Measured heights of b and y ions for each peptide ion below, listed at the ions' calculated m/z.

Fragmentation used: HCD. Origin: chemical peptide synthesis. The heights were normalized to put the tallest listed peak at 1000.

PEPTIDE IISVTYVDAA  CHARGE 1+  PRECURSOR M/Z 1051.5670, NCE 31
<peaks>
mass 227.175 int 1000 ann b2
mass 314.207 int 966 ann b3
mass 514.324 int 475 ann b5
mass 677.387 int 254 ann b6
mass 413.276 int 220 ann b4
mass 276.119 int 186 ann y3
mass 375.187 int 169 ann y4
mass 538.251 int 136 ann y5
mass 639.298 int 102 ann y6
mass 776.455 int 102 ann b7
mass 891.482 int 102 ann b8
mass 161.092 int 85 ann y2
</peaks>

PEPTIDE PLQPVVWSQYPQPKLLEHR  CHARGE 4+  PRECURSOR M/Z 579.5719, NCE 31
<peaks>
mass 748.404 int 1000 ann y12++
mass 559.327 int 850 ann y9++
mass 339.203 int 780 ann b3
mass 640.859 int 620 ann y10++
mass 634.392 int 610 ann b6
mass 535.324 int 500 ann b5
mass 841.444 int 500 ann y13++
mass 892.536 int 490 ann y7
mass 1117.648 int 300 ann y9
mass 704.888 int 270 ann y11++
mass 312.178 int 240 ann y2
mass 446.772 int 170 ann y7++
mass 175.119 int 150 ann y1
mass 436.255 int 150 ann b4
mass 211.144 int 120 ann b2
mass 890.978 int 100 ann y14++
mass 554.305 int 90 ann y4
mass 667.389 int 90 ann y5
mass 820.472 int 90 ann b7
mass 373.221 int 70 ann y9+++
mass 561.298 int 70 ann y13+++
mass 441.220 int 50 ann y3
mass 1035.562 int 50 ann b9
mass 1020.595 int 40 ann y8
mass 427.575 int 30 ann y10+++
mass 510.801 int 30 ann y8++
mass 907.504 int 30 ann b8
mass 1280.711 int 30 ann y10
</peaks>

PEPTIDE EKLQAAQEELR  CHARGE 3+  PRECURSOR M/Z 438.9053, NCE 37
<peaks>
mass 288.203 int 1000 ann y2
mass 546.288 int 950 ann y4
mass 175.119 int 800 ann y1
mass 674.347 int 690 ann y5
mass 417.246 int 500 ann y3
mass 745.384 int 180 ann y6
mass 258.145 int 130 ann b2
mass 570.325 int 90 ann b5
mass 371.229 int 70 ann b3
mass 816.421 int 70 ann y7
mass 499.287 int 50 ann b4
mass 641.362 int 20 ann b6
</peaks>

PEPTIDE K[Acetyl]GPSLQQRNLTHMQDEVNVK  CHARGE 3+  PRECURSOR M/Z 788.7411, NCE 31
<peaks>
mass 953.465 int 1000 ann b16++
mass 1060.021 int 850 ann b18++
mass 1069.045 int 840 ann y18++
mass 1097.555 int 700 ann y19++
mass 147.113 int 570 ann y1
mass 228.134 int 430 ann b2
mass 962.461 int 410 ann y8
mass 888.944 int 380 ann b15++
mass 831.421 int 240 ann y7
mass 246.181 int 220 ann y2
mass 459.293 int 220 ann y4
mass 1003.000 int 220 ann b17++
mass 1265.696 int 220 ann b11
mass 701.881 int 210 ann b12++
mass 767.401 int 200 ann b13++
mass 588.335 int 190 ann y5
mass 526.286 int 150 ann b9++
mass 600.788 int 150 ann y10++
mass 360.224 int 140 ann y3
mass 550.264 int 140 ann y9++
mass 703.362 int 140 ann y6
</peaks>